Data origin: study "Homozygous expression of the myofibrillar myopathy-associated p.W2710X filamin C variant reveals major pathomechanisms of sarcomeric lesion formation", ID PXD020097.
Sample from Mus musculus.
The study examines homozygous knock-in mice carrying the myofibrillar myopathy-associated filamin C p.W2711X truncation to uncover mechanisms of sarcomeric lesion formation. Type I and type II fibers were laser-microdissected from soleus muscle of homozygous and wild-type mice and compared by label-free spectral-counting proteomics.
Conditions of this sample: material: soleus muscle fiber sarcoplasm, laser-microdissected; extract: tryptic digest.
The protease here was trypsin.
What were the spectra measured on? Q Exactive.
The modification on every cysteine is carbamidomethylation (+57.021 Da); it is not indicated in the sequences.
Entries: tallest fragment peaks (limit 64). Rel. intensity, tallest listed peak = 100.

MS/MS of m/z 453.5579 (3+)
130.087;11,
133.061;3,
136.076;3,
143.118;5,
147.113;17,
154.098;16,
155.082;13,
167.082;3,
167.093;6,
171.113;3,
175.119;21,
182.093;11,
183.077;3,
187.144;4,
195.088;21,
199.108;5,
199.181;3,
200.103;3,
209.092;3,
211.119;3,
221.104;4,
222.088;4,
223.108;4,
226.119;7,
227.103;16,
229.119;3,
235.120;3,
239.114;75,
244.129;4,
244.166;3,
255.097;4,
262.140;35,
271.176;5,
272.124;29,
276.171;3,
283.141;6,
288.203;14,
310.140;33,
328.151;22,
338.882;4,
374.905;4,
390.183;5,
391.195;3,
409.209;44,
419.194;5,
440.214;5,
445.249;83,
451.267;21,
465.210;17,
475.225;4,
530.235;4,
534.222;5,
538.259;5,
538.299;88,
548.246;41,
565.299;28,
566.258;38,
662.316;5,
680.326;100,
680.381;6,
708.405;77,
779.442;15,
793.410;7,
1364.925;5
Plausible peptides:
* THPETLDK(+27.99)FDK, probability 90%
Mods: formylation on K8
Molecular formula: C60H91N15O21
Monoisotopic mass: 1357.6514 Da
Matched intensity: 54%
Bonds covered: 8 of 10
Taxon: Mus musculus
Measured neutral mass: 1357.652 Da
Peak labels: 147.113 = y1+ | 262.140 = y2+ | 409.209 = y3+ | 565.299 = y4+ | 680.326 = y5+ | 793.410 = y6+ | 239.114 = b2+ | 465.210 = b4+ | 566.258 = b5+ | 130.087 = y1-NH3+ | 244.129 = y2-H2O+ | 391.195 = y3-H2O+ | 662.316 = y5-H2O+ | 221.104 = b2-H2O+ | 548.246 = b5-H2O+ | 211.119 = a2+ | 538.259 = a5+ | 199.108 = PE-CO internal | 209.092 = PE-H2O internal | 227.103 = PE internal | 229.119 = LD internal | 235.120 = HP internal | 272.124 = DK(+27.99) internal | 310.140 = PET-H2O internal | 328.151 = PET internal | 419.194 = DK(+27.99)F internal | 534.222 = DK(+27.99)FD internal